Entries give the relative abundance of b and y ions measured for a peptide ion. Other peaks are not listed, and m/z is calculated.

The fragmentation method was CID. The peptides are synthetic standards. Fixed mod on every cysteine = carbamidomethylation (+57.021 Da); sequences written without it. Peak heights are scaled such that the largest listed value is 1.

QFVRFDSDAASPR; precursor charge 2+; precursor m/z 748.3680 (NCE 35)
272.172  0.030 = y2
359.204  0.020 = y3
375.203  0.010 = b3
430.241  0.020 = y4
483.220  0.040 = y9(2+)
501.278  1.000 = y5
531.304  0.030 = b4
533.751  0.020 = b9(2+)
561.270  0.020 = y10(2+)
610.805  0.020 = y11(2+)
616.305  0.030 = y6
661.312  0.040 = b12(2+)
678.372  0.010 = b5
684.339  0.070 = y12(2+)
703.337  0.470 = y7
793.399  0.410 = b6
818.364  0.060 = y8
880.431  0.010 = b7
965.432  0.120 = y9
995.458  0.780 = b8
1066.495  0.030 = b9
1121.533  0.010 = y10
1137.532  0.040 = b10
1224.564  0.080 = b11
1321.617  0.020 = b12

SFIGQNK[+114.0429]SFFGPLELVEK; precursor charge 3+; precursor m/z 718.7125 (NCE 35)
235.108  0.110 = b2
244.658  0.020 = y4(2+)
276.155  0.040 = y2
348.192  0.080 = b3
365.721  0.010 = y6(2+)
375.224  0.090 = y3
405.213  0.040 = b4
414.247  0.250 = y7(2+)
442.758  0.120 = y8(2+)
445.230  0.040 = b7(2+)
488.308  0.110 = y4
516.292  0.260 = y9(2+)
533.272  0.120 = b5
562.280  0.130 = b9(2+)
589.826  0.110 = y10(2+)
617.350  0.130 = y5
633.342  0.110 = y11(2+)
635.814  0.250 = b10(2+)
647.315  0.170 = b6
664.325  0.210 = b11(2+)
712.852  0.010 = b12(2+)
730.435  0.060 = y6
754.411  0.130 = y12(2+)
769.394  0.040 = b13(2+)
811.433  0.170 = y13(2+)
827.487  0.540 = y7
833.915  0.050 = b14(2+)
875.462  0.060 = y14(2+)
884.509  0.630 = y8
889.453  0.120 = b7
890.457  0.170 = b15(2+)
903.973  0.920 = y15(2+)
939.991  0.050 = b16(2+)
960.515  1.000 = y16(2+)
976.485  0.080 = b8
1004.512  0.100 = b17(2+)
1031.577  0.290 = y9
1034.049  0.040 = y17(2+)
1123.553  0.090 = b9
1178.646  0.060 = y10
1265.678  0.030 = y11
1270.621  0.050 = b10
1327.643  0.050 = b11

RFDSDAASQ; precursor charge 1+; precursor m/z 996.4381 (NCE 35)
304.177  0.020 = b2
419.204  0.360 = b3
506.236  0.040 = b4
621.263  1.000 = b5
692.300  0.060 = b6
763.337  0.070 = b7
840.337  0.010 = y8
850.369  0.220 = b8

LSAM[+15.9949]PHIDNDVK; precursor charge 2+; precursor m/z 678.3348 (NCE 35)
246.181  0.239 = y2
272.160  0.045 = b3
327.157  0.015 = b6(2+)
419.196  0.179 = b4
420.714  0.075 = y7(2+)
469.241  0.090 = y8(2+)
475.251  0.164 = y4
542.758  0.104 = y9(2+)
555.748  0.060 = b10(2+)
578.277  0.328 = y10(2+)
590.278  0.179 = y5
605.282  0.015 = b11(2+)
621.793  0.254 = y11(2+)
653.308  0.090 = b6
703.362  0.075 = y6
766.392  0.119 = b7
840.421  0.060 = y7
881.419  0.164 = b8
937.474  1.000 = y8
995.461  0.015 = b9
1084.509  0.045 = y9
1110.488  0.567 = b10
1155.546  0.015 = y10
1209.557  0.179 = b11

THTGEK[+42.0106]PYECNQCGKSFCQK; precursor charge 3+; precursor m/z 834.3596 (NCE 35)
239.114  0.050 = b2
340.162  0.050 = b3
397.183  0.020 = b4
427.713  0.020 = y7(2+)
435.202  0.020 = y3
507.728  0.030 = y8(2+)
526.226  0.020 = b5
571.758  0.010 = y9(2+)
582.270  0.030 = y4
628.779  0.040 = y10(2+)
669.302  0.120 = y5
696.331  0.110 = b6
708.794  0.060 = y11(2+)
744.315  0.020 = b12(2+)
773.316  0.050 = y12(2+)
793.384  0.010 = b7
797.397  0.020 = y6
824.330  0.020 = b13(2+)
854.419  0.050 = y7
903.374  0.340 = y14(2+)
956.447  0.010 = b8
988.427  0.200 = y15(2+)
1014.450  0.060 = y8
1052.948  0.020 = y16(2+)
1081.459  0.800 = y17(2+)
1085.490  0.040 = b9
1113.954  0.020 = b18(2+)
1131.982  1.000 = y18(2+)
1177.983  0.050 = b19(2+)
1256.551  0.020 = y10
1359.563  0.010 = b11
1416.582  0.010 = y11

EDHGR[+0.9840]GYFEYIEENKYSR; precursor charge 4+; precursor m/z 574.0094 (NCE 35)
262.151  0.010 = y2
277.158  0.060 = y4(2+)
334.180  0.030 = y5(2+)
346.845  0.010 = y8(3+)
398.701  0.050 = y6(2+)
401.200  0.080 = y9(3+)
408.667  0.030 = b7(2+)
425.214  0.030 = y3
444.214  0.040 = y10(3+)
463.222  0.160 = y7(2+)
482.201  0.050 = b8(2+)
493.237  0.460 = y11(3+)
519.764  0.350 = y8(2+)
542.895  0.020 = b13(3+)
546.723  0.100 = b9(2+)
547.591  0.100 = y12(3+)
553.309  0.050 = y4
566.598  0.030 = y13(3+)
596.242  0.010 = b5
601.296  0.520 = y9(2+)
618.960  0.080 = y14(3+)
628.254  0.040 = b10(2+)
637.967  0.030 = y15(3+)
653.264  0.010 = b6
665.817  1.000 = y10(2+)
667.352  0.140 = y5
683.654  0.020 = y16(3+)
684.796  0.020 = b11(2+)
721.996  0.040 = y17(3+)
739.352  0.880 = y11(2+)
816.327  0.080 = b7
820.883  0.040 = y12(2+)
849.394  0.050 = y13(2+)
927.936  0.030 = y14(2+)
963.396  0.020 = b8
1092.438  0.010 = b9

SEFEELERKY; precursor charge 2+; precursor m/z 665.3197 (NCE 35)
217.082  0.120 = b2
310.176  0.070 = y2
364.150  0.090 = b3
419.227  0.040 = y6(2+)
466.277  0.530 = y3
483.748  0.060 = y7(2+)
493.193  0.060 = b4
510.735  0.020 = b8(2+)
557.282  1.000 = y8(2+)
574.783  0.050 = b9(2+)
595.320  0.240 = y4
622.235  0.120 = b5
708.404  0.290 = y5
735.320  0.050 = b6
837.446  0.360 = y6
864.362  0.080 = b7
966.489  0.240 = y7
1020.463  0.230 = b8
1113.557  0.170 = y8
1148.558  0.050 = b9

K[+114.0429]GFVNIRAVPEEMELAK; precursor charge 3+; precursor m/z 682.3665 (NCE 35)
218.150  0.030 = y2
300.167  0.040 = b2
331.234  0.050 = y3
387.219  0.020 = b6(2+)
447.235  0.110 = b3
460.277  0.010 = y4
465.269  0.080 = b7(2+)
473.731  0.320 = y8(2+)
500.788  0.250 = b8(2+)
523.265  0.020 = y9(2+)
546.303  0.090 = b4
550.322  0.850 = b9(2+)
591.317  0.080 = y5
598.849  0.030 = b10(2+)
636.834  0.080 = y11(2+)
660.346  0.050 = b5
663.370  0.860 = b11(2+)
693.376  0.060 = y12(2+)
720.360  0.100 = y6
727.891  0.080 = b12(2+)
750.398  0.330 = y13(2+)
773.430  0.090 = b6
793.411  0.050 = b13(2+)
799.932  0.250 = y14(2+)
849.402  0.070 = y7
857.933  0.220 = b14(2+)
873.466  0.310 = y15(2+)
901.977  0.380 = y16(2+)
914.475  0.120 = b15(2+)
929.532  0.030 = b7
946.455  1.000 = y8
949.993  0.120 = b16(2+)
1000.569  0.030 = b8
1045.523  0.020 = y9
1099.637  0.160 = b9
1116.561  0.020 = y10

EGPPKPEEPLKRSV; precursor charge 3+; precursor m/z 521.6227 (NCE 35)
245.161  0.056 = y4(2+)
301.703  0.022 = y5(2+)
350.229  0.641 = y6(2+)
361.219  0.056 = y3
414.751  0.652 = y7(2+)
432.709  0.011 = b8(2+)
479.272  1.000 = y8(2+)
481.235  0.022 = b9(2+)
489.314  0.483 = y4
509.272  0.191 = b5
527.798  0.225 = y9(2+)
591.846  0.101 = y10(2+)
602.398  0.101 = y5
606.325  0.022 = b6
640.372  0.315 = y11(2+)
679.875  0.067 = b12(2+)
688.898  0.157 = y12(2+)
699.451  0.169 = y6
717.409  0.292 = y13(2+)
723.391  0.056 = b13(2+)
735.367  0.214 = b7
828.494  0.202 = y7
864.410  0.079 = b8
1054.589  0.034 = y9

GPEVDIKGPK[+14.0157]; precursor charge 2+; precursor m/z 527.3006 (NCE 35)
155.081  0.070 = b2
161.128  0.010 = y1
258.181  0.040 = y2
278.694  0.030 = y5(2+)
284.124  0.380 = b3
315.203  0.470 = y3
336.208  0.010 = y6(2+)
383.193  0.140 = b4
385.742  0.070 = y7(2+)
443.298  0.200 = y4
447.240  0.050 = b9(2+)
450.263  0.140 = y8(2+)
498.219  0.150 = b5
498.790  0.350 = y9(2+)
556.382  0.420 = y5
611.304  0.210 = b6
671.409  1.000 = y6
739.398  0.100 = b7
770.477  0.730 = y7
796.420  0.050 = b8
893.473  0.030 = b9
899.520  0.320 = y8